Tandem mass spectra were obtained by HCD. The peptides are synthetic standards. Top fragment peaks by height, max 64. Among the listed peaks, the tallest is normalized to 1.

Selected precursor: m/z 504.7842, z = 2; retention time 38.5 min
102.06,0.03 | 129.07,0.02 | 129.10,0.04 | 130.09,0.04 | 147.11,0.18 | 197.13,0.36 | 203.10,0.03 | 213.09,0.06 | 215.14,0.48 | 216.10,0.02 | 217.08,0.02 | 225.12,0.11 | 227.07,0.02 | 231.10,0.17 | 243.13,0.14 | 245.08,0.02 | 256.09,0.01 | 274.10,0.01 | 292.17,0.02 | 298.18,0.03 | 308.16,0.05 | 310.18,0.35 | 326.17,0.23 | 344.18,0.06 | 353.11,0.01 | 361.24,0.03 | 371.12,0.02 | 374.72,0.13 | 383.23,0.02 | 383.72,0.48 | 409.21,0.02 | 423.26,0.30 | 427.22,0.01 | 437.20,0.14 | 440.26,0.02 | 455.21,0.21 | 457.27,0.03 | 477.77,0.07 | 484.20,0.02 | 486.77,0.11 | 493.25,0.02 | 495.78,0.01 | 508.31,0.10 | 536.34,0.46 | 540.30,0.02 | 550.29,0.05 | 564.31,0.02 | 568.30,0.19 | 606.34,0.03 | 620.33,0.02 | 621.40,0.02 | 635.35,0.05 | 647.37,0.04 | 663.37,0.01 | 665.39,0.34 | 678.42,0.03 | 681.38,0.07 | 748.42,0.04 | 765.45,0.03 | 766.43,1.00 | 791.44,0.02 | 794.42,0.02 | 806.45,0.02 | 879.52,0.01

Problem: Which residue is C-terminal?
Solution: The residue is lysine (K).

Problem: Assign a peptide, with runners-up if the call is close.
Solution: EITELLYK
Certainty: 99%

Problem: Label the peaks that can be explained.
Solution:
102.06 a(1)+
129.10 y(1)-H2O+
130.09 y(1)-NH3+
147.11 y(1)+
203.10 internal TE-CO
213.09 internal TE-H2O
215.14 a(2)+
225.12 b(2)-H2O+
231.10 internal TE
243.13 b(2)+
292.17 y(2)-H2O+
310.18 y(2)+
326.17 b(3)-H2O+
344.18 b(3)+
374.72 y(6)-H2O++
383.72 y(6)++
423.26 y(3)+
440.26 y(7)++
455.21 b(4)-H2O+
457.27 internal ITEL
495.78 precursor-H2O++
536.34 y(4)+
568.30 b(5)-H2O+
647.37 y(5)-H2O+
665.39 y(5)+
681.38 b(6)-H2O+
748.42 y(6)-H2O+
766.43 y(6)+
879.52 y(7)+
Probably co-isolated: DTGVAFELR, charge 2, m/z 504.26; its peaks: b(2)+ 217.08, b(3)+ 274.10, y(4)+ 564.31, y(5)+ 635.35, y(7)+ 791.44